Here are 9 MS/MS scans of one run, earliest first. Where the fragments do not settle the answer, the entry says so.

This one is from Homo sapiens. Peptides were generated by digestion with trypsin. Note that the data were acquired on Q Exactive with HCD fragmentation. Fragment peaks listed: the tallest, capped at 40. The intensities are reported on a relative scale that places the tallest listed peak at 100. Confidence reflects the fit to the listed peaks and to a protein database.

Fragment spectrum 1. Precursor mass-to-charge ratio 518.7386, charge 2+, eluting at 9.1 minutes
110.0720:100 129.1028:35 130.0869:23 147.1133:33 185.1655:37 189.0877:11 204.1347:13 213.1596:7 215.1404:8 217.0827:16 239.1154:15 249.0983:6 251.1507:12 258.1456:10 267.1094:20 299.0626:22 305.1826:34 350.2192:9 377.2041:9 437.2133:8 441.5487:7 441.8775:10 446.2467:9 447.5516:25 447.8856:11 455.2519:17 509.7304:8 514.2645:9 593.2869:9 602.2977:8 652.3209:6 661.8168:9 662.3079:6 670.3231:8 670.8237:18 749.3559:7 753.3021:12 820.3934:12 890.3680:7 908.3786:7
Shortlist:
- SEATAAAEHK and a sodium ion in place of a proton (+21.982 Da), position not fixed by the fragments: 40%
- something else: 60%
Marked peaks:
110.0720 100 Imm-H
129.1028 35 y1-H2O+
130.0869 23 y1-NH3+
147.1133 33 y1+
185.1655 37 none
189.0877 11 a2+
204.1347 13 none
213.1596 7 none
215.1404 8 none
217.0827 16 b2+
239.1154 15 none
249.0983 6 none
251.1507 12 none
258.1456 10 none
267.1094 20 none
299.0626 22 none
305.1826 34 none
350.2192 9 none
377.2041 9 none
437.2133 8 none
441.5487 7 none
441.8775 10 none
446.2467 9 none
447.5516 25 none
447.8856 11 none
455.2519 17 none
509.7304 8 precursor-H2O++
514.2645 9 none
593.2869 9 none
602.2977 8 none
652.3209 6 none
661.8168 9 none
662.3079 6 none
670.3231 8 none
670.8237 18 none
749.3559 7 y7+
753.3021 12 b8+
820.3934 12 y8+
890.3680 7 b9+
908.3786 7 none

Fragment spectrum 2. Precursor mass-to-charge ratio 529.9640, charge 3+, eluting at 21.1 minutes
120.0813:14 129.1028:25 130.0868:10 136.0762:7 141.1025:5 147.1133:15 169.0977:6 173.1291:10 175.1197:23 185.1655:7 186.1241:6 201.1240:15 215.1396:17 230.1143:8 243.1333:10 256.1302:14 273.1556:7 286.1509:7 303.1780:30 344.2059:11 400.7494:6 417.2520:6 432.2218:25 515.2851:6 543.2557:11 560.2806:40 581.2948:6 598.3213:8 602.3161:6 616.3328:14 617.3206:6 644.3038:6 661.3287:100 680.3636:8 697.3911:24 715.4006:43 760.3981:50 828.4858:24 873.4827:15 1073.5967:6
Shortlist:
- IESK[+57.0215]TVIVTQEQR: 60%
- [+57.0215]-IESKTVIVTQEQR: 15%
- something else: 25%
Marked peaks (top candidate):
120.0813 14 none
129.1028 25 none
130.0868 10 none
136.0762 7 none
141.1025 5 none
147.1133 15 none
169.0977 6 none
173.1291 10 TV-CO internal
175.1197 23 y1+
185.1655 7 none
186.1241 6 none
201.1240 15 TV internal
215.1396 17 a2+
230.1143 8 TQ internal
243.1333 10 b2+
256.1302 14 none
273.1556 7 SK[+57.0215] internal
286.1509 7 y2-NH3+
303.1780 30 y2+
344.2059 11 none
400.7494 6 none
417.2520 6 none
432.2218 25 y3+
515.2851 6 b4+
543.2557 11 y4-NH3+
560.2806 40 y4+
581.2948 6 none
598.3213 8 b5-H2O+
602.3161 6 none
616.3328 14 b5+
617.3206 6 none
644.3038 6 y5-NH3+
661.3287 100 y5+
680.3636 8 none
697.3911 24 b6-H2O+
715.4006 43 b6+
760.3981 50 y6+
828.4858 24 b7+
873.4827 15 y7+
1073.5967 6 y9+

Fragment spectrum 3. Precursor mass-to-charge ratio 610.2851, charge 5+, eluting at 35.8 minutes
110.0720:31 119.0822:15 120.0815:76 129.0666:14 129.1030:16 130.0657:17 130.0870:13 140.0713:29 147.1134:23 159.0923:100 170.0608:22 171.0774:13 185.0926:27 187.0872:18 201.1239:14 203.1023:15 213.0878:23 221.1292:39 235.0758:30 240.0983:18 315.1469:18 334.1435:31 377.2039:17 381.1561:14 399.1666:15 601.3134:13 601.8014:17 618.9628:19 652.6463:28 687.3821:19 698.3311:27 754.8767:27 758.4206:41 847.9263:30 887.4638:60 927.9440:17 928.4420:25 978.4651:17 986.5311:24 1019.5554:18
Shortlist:
- ETWQQGNTFTC[+57.0215]SVLHEGLHNH[+57.0215]HTEK: 10%
- ETWQQGNTFTC[+57.0215]SVLHEGLHNHH[+57.0215]TEK: 10%
- ETWQQGNTFTC[+57.0215]SVLHEGLH[+57.0215]NHHTEK: 10%
- ETWQQGNTFTC[+57.0215]SVLH[+57.0215]EGLHNHHTEK: 5%
- something else: 65%
Marked peaks (top candidate):
110.0720 31 Imm-H
119.0822 15 none
120.0815 76 Imm-F
129.0666 14 none
129.1030 16 y1-H2O+
130.0657 17 none
130.0870 13 y1-NH3+
140.0713 29 none
147.1134 23 y1+
159.0923 100 Imm-W
170.0608 22 none
171.0774 13 none
185.0926 27 none
187.0872 18 none
201.1239 14 none
203.1023 15 a2+
213.0878 23 b2-H2O+
221.1292 39 none
235.0758 30 none
240.0983 18 none
315.1469 18 WQ internal
334.1435 31 none
377.2039 17 y3+
381.1561 14 none
399.1666 15 b3-H2O+
601.3134 13 none
601.8014 17 none
618.9628 19 y15+++
652.6463 28 y16+++
687.3821 19 none
698.3311 27 y11++
754.8767 27 y12++
758.4206 41 none
847.9263 30 y14++
887.4638 60 none
927.9440 17 y15++
928.4420 25 y15++ isotope
978.4651 17 y16++
986.5311 24 none
1019.5554 18 none

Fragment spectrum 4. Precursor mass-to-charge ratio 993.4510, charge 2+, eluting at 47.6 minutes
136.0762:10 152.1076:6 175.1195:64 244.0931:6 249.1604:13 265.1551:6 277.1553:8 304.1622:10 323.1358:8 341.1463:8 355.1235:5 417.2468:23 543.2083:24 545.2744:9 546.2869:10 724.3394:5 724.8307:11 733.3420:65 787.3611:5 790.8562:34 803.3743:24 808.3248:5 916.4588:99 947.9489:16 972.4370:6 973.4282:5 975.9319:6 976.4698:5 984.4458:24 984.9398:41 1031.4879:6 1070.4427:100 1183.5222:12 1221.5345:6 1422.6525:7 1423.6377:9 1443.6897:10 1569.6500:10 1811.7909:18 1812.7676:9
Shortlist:
- YLEDQVNADLPC[+57.0215]EIER with a sodium ion in place of a proton (+21.982 Da) (unlocalised): 90%
Marked peaks:
136.0762 10 Imm-Y
152.1076 6 none
175.1195 64 y1+
244.0931 6 none
249.1604 13 a2+
265.1551 6 none
277.1553 8 b2+
304.1622 10 y2+
323.1358 8 none
341.1463 8 none
355.1235 5 none
417.2468 23 y3+
543.2083 24 b4+
545.2744 9 none
546.2869 10 y4+
724.3394 5 none
724.8307 11 none
733.3420 65 none
787.3611 5 none
790.8562 34 y13++
803.3743 24 y6+
808.3248 5 none
916.4588 99 y7+
947.9489 16 none
972.4370 6 none
973.4282 5 none
975.9319 6 none
976.4698 5 none
984.4458 24 precursor-H2O++
984.9398 41 precursor-NH3++
1031.4879 6 y8+
1070.4427 100 b9+
1183.5222 12 b10+
1221.5345 6 none
1422.6525 7 none
1423.6377 9 none
1443.6897 10 y12+
1569.6500 10 b13+
1811.7909 18 b15+
1812.7676 9 none

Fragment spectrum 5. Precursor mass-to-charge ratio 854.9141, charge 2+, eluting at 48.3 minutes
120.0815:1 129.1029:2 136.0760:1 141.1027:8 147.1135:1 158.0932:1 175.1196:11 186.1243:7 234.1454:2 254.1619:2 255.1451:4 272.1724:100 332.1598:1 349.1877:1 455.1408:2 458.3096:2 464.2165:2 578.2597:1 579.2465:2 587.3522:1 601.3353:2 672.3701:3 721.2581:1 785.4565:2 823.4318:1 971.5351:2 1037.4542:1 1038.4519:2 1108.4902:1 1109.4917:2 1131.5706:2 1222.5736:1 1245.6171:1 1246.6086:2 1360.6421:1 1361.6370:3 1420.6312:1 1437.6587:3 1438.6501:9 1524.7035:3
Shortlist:
- K[+57.0215]YDNC[+57.0215]WLALTDPR: 65%
- [+57.0215]-KYDNC[+57.0215]WLALTDPR: 25%
Marked peaks (top candidate):
120.0815 1 none
129.1029 2 none
136.0760 1 Imm-Y
141.1027 8 none
147.1135 1 none
158.0932 1 y1-NH3+
175.1196 11 y1+
186.1243 7 none
234.1454 2 none
254.1619 2 y2-H2O+
255.1451 4 y2-NH3+
272.1724 100 y2+
332.1598 1 b2-NH3+
349.1877 1 b2+
455.1408 2 none
458.3096 2 none
464.2165 2 b3+
578.2597 1 b4+
579.2465 2 none
587.3522 1 none
601.3353 2 y5+
672.3701 3 y6+
721.2581 1 b5-NH3+
785.4565 2 y7+
823.4318 1 none
971.5351 2 y8+
1037.4542 1 b7+
1038.4519 2 none
1108.4902 1 b8+
1109.4917 2 none
1131.5706 2 y9+
1222.5736 1 none
1245.6171 1 y10+
1246.6086 2 none
1360.6421 1 y11+
1361.6370 3 none
1420.6312 1 b11-NH3+
1437.6587 3 b11+
1438.6501 9 none
1524.7035 3 none

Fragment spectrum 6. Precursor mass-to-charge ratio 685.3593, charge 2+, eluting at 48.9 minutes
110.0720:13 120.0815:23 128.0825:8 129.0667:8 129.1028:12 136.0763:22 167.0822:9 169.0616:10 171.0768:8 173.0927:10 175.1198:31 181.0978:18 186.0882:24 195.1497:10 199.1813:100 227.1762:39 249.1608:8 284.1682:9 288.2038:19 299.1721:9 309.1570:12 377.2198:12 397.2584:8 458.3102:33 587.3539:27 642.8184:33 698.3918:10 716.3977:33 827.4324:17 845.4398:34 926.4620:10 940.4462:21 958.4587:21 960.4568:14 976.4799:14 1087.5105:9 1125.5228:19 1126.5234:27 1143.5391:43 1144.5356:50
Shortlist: unknown

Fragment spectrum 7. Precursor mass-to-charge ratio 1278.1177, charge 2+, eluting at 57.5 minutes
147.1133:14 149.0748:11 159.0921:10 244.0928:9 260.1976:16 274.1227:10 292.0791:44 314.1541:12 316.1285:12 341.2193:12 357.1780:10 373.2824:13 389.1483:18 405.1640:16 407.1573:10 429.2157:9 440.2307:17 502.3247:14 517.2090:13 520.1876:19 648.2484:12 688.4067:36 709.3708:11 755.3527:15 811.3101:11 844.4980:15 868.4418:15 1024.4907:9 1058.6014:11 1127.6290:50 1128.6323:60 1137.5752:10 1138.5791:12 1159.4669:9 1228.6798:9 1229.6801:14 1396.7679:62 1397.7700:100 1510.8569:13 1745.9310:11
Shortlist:
- MC[+57.0215]LDQYSM[+15.9949]LPATPWGVWEIIK with an M+1 precursor: 99%
Marked peaks:
147.1133 14 y1+
149.0748 11 none
159.0921 10 Imm-W
244.0928 9 DQ internal
260.1976 16 y2+
274.1227 10 C[+57.0215]L internal
292.0791 44 b2+
314.1541 12 none
316.1285 12 WE internal
341.2193 12 none
357.1780 10 LDQ internal
373.2824 13 y3+
389.1483 18 C[+57.0215]LD internal
405.1640 16 b3+
407.1573 10 DQY internal
429.2157 9 WEI internal
440.2307 17 PWGV internal
502.3247 14 y4+
517.2090 13 C[+57.0215]LDQ internal
520.1876 19 b4+
648.2484 12 b5+
688.4067 36 y5+
709.3708 11 none
755.3527 15 PWGVWE internal
811.3101 11 b6+
844.4980 15 y7+
868.4418 15 none
1024.4907 9 none
1058.6014 11 none
1127.6290 50 y9+
1128.6323 60 y9+ isotope
1137.5752 10 none
1138.5791 12 none
1159.4669 9 none
1228.6798 9 y10+
1229.6801 14 y10+ isotope
1396.7679 62 y12+
1397.7700 100 y12+ isotope
1510.8569 13 none
1745.9310 11 none

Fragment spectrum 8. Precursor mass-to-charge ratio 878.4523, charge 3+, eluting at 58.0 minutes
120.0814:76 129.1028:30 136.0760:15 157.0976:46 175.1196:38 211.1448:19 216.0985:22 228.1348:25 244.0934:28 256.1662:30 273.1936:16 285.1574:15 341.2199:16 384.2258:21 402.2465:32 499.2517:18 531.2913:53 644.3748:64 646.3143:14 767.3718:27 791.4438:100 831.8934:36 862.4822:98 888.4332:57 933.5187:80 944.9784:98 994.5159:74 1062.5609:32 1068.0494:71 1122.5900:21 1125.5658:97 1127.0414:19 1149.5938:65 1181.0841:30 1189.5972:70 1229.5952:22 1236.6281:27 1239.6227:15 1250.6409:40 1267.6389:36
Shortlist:
- VGVQDFVLLENFTSEAAFIENLR with a sodium ion in place of a proton (+21.982 Da); the site is not settled: 90%
Marked peaks:
120.0814 76 Imm-F
129.1028 30 a2+
136.0760 15 none
157.0976 46 b2+
175.1196 38 y1+
211.1448 19 none
216.0985 22 QD-CO internal
228.1348 25 VQ internal
244.0934 28 QD internal
256.1662 30 b3+
273.1936 16 none
285.1574 15 GVQ internal
341.2199 16 none
384.2258 21 b4+
402.2465 32 y3+
499.2517 18 b5+
531.2913 53 y4+
644.3748 64 y5+
646.3143 14 none
767.3718 27 none
791.4438 100 y6+
831.8934 36 y14++
862.4822 98 y7+
888.4332 57 y15++
933.5187 80 y8+
944.9784 98 y16++
994.5159 74 y17++
1062.5609 32 y9+
1068.0494 71 y18++
1122.5900 21 b10+
1125.5658 97 y19++
1127.0414 19 none
1149.5938 65 y10+
1181.0841 30 y20-NH3++
1189.5972 70 y20++
1229.5952 22 none
1236.6281 27 b11+
1239.6227 15 none
1250.6409 40 y11+
1267.6389 36 y22++

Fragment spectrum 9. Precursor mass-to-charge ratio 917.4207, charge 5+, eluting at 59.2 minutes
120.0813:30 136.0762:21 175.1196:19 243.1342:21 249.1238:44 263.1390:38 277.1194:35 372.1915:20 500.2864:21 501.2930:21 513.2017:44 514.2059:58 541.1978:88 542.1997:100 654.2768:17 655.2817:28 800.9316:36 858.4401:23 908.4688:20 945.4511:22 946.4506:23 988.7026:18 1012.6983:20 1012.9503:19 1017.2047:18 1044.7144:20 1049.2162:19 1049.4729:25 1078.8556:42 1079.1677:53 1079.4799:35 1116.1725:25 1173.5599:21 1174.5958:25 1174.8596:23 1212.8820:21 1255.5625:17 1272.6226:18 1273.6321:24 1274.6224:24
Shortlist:
- EFLENNAELC[+57.0215]QPDHIHIC[+57.0215]DGSEEEN[+0.9840]GRLLGQMEEEGILR with an M+1 precursor: 60%
- something else: 40%
Marked peaks:
120.0813 30 Imm-F
136.0762 21 none
175.1196 19 y1+
243.1342 21 none
249.1238 44 a2+
263.1390 38 none
277.1194 35 b2+
372.1915 20 b3-H2O+
500.2864 21 none
501.2930 21 HIHI internal
513.2017 44 none
514.2059 58 none
541.1978 88 none
542.1997 100 none
654.2768 17 none
655.2817 28 none
800.9316 36 y14++
858.4401 23 y15++
908.4688 20 none
945.4511 22 none
946.4506 23 none
988.7026 18 none
1012.6983 20 none
1012.9503 19 none
1017.2047 18 none
1044.7144 20 none
1049.2162 19 none
1049.4729 25 none
1078.8556 42 none
1079.1677 53 none
1079.4799 35 none
1116.1725 25 none
1173.5599 21 none
1174.5958 25 none
1174.8596 23 y30+++
1212.8820 21 none
1255.5625 17 y32+++
1272.6226 18 none
1273.6321 24 none
1274.6224 24 y11+